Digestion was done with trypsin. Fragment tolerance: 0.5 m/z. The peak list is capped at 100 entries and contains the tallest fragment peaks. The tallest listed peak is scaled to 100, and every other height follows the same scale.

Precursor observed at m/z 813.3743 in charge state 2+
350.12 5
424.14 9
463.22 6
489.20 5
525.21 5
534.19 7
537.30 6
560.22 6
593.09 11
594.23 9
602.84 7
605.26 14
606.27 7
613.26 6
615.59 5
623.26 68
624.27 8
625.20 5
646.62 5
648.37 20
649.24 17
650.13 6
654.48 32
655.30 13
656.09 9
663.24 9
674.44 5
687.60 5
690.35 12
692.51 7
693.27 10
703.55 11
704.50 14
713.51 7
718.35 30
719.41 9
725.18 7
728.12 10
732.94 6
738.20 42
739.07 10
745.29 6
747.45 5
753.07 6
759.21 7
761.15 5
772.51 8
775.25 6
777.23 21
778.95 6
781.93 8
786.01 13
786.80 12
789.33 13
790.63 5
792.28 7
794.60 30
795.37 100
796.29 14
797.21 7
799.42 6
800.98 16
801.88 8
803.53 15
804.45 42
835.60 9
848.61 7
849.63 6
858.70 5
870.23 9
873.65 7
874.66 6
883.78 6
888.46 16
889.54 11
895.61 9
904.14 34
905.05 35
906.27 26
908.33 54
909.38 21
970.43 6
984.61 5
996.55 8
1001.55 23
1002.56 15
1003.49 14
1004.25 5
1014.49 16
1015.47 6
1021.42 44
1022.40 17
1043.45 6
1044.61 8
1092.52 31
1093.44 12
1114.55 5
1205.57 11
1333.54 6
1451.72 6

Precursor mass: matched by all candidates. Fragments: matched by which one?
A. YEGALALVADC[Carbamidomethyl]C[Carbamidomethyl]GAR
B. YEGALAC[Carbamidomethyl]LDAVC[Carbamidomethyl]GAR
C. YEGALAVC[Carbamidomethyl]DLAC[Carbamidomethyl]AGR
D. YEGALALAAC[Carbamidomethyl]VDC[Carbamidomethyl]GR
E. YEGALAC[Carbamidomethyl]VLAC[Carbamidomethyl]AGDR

A: YEGALALVADC[Carbamidomethyl]C[Carbamidomethyl]GAR. Compare the matched b and y ions: 16 for A, 10 for B, 11 for C, 13 for D and 10 for E.

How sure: high, 99%
Fragment matches:
463.22  y4
623.26  y5
738.20  y6
908.33  y8
1021.42  y9
1092.52  y10
1205.57  y11
1333.54  y13
350.12  b3
534.19  b5
605.26  b6
718.35  b7
888.46  b9
1451.72  b14
792.28  y7-NH3
799.42  b8-H2O
690.35  a7
804.45  prec-H2O++
624.27  y5 13C
719.41  b7 13C
739.07  y6 13C
889.54  b9 13C
909.38  y8 13C
1022.40  y9 13C
1093.44  y10 13C